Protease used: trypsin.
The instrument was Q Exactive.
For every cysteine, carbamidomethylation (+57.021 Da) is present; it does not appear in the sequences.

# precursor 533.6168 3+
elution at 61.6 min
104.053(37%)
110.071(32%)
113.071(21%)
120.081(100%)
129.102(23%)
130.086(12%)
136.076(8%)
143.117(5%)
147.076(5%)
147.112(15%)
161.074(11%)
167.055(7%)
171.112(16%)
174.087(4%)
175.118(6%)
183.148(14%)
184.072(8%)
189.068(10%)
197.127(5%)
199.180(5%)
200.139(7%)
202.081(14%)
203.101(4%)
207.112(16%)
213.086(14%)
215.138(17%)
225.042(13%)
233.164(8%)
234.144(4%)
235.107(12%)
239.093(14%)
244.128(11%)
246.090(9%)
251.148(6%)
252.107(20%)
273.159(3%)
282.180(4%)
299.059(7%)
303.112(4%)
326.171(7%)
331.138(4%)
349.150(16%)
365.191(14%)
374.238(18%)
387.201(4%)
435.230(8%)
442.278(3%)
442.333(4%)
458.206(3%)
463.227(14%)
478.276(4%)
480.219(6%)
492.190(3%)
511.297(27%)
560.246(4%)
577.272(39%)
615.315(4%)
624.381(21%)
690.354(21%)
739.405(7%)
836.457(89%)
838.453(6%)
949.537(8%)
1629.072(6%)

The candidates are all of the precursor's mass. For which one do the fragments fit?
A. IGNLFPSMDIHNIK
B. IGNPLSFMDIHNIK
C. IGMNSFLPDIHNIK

C, sequence IGMNSFLPDIHNIK.

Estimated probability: 99%
Explained peaks:
- imm(M), 104.053
- imm(H), 110.071
- imm(F), 120.081
- y1-H2O, 129.102
- y1-NH3, 130.086
- a2, 143.117
- y1, 147.112
- internal GM-CO, 161.074
- b2, 171.112
- internal NS-CO, 174.087
- internal NS-H2O, 184.072
- internal GM, 189.068
- internal NS, 202.081
- internal SF-CO, 207.112
- internal PD, 213.086
- internal SF, 235.107
- internal MN, 246.090
- internal IH, 251.148
- internal HN, 252.107
- internal GMN, 303.112
- internal LPD, 326.171
- internal NSF-H2O, 331.138
- internal NSF, 349.150
- internal IHN, 365.191
- y3, 374.238
- internal PDIH, 463.227
- internal IHNI, 478.276
- internal DIHN, 480.219
- y4, 511.297
- internal PDIHN, 577.272
- y5, 624.381
- internal PDIHNI, 690.354
- y6, 739.405
- y7, 836.457
- y8, 949.537